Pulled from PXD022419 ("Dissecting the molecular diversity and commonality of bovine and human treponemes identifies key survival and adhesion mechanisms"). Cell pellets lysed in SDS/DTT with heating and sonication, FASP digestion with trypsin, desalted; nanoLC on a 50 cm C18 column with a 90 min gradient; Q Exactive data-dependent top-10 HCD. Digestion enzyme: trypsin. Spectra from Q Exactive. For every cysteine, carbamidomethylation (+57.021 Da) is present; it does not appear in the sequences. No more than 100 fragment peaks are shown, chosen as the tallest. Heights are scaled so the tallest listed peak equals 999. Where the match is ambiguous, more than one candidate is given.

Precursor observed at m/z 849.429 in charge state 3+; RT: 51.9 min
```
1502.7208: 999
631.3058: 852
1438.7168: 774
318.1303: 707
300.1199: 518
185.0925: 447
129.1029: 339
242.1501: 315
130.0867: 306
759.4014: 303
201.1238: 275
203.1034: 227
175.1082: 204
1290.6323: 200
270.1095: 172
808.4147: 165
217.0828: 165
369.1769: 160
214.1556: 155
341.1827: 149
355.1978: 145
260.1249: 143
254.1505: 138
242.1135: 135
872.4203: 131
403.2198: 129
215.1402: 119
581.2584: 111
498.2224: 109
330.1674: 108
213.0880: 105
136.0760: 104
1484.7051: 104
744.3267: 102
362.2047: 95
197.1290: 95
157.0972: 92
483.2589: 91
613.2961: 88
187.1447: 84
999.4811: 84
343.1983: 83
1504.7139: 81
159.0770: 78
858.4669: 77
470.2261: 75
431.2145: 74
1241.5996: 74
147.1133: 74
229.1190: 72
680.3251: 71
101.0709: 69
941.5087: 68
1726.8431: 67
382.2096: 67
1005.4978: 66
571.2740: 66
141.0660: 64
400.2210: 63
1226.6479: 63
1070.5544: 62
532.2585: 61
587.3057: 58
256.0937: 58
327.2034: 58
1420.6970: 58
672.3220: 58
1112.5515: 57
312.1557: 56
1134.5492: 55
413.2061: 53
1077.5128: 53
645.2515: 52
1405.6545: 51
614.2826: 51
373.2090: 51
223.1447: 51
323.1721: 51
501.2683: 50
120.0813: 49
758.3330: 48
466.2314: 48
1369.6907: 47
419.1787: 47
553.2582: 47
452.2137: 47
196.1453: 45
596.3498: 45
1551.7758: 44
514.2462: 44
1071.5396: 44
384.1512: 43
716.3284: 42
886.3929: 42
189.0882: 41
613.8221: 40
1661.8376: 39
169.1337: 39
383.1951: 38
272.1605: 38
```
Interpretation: TTDITGTIQLPDGVEM(ox)VKPGDNTK - 99%
Mods: oxidation on M16 | Theoretical neutral mass: 2545.2581 Da | Backbone bonds with an ion: 14 of 23 | From protein: Elongation factor Tu (tufA, A0A0B7GXP9) | Protein positions: 336-359 | Precursor neutral mass: 2545.265 Da | Order taken from the database: G6-L10, G13-V14, P19-D21, N22-T23
Marked peaks: 147.1133 = y1, 362.2047 = y3, 631.3058 = y6, 759.4014 = y7, 858.4669 = y8, 1005.4978 = y9, 1134.5492 = y10, 1290.6323 = y12, 1405.6545 = y13, 1502.7208 = y14, 203.1034 = b2, 318.1303 = b3, 431.2145 = b4, 532.2585 = b5, 129.1029 = y1-H2O, 130.0867 = y1-NH3, 613.2961 = y6-H2O, 614.2826 = y6-NH3, 941.5087 = y9-CH4SO, 1070.5544 = y10-CH4SO, 1226.6479 = y12-CH4SO, 1438.7168 = y14-CH4SO, 1484.7051 = y14-H2O, 1726.8431 = y16-NH3, 185.0925 = b2-H2O, 300.1199 = b3-H2O, 413.2061 = b4-H2O, 571.2740 = b6-H2O, 672.3220 = b7-H2O, 175.1082 = a2, 403.2198 = a4, 141.0660 = internal TG-H2O, 157.0972 = internal GV, 159.0770 = internal TG, 187.1447 = internal IT-CO, 189.0882 = internal TD-CO, 197.1290 = internal IT-H2O, 201.1238 = internal DI-CO, 213.0880 = internal PD, 214.1556 = internal IQ-CO, 215.1402 = internal IT, 217.0828 = internal TD, 229.1190 = internal DI, 242.1135 = internal TGT-H2O, 242.1501 = internal IQ, 254.1505 = internal ITG-H2O, 260.1249 = internal TGT, 270.1095 = internal PDG, 272.1605 = internal ITG, 312.1557 = internal TDI-H2O, 330.1674 = internal TDI, 343.1983 = internal TIQ, 369.1769 = internal PDGV, 373.2090 = internal ITGT, 383.1951 = internal LPDG, 384.1512 = internal PGDN, 400.2210 = internal GTIQ, 498.2224 = internal PDGVE, 645.2515 = internal PDGVEM(ox), 101.0709 = Q immonium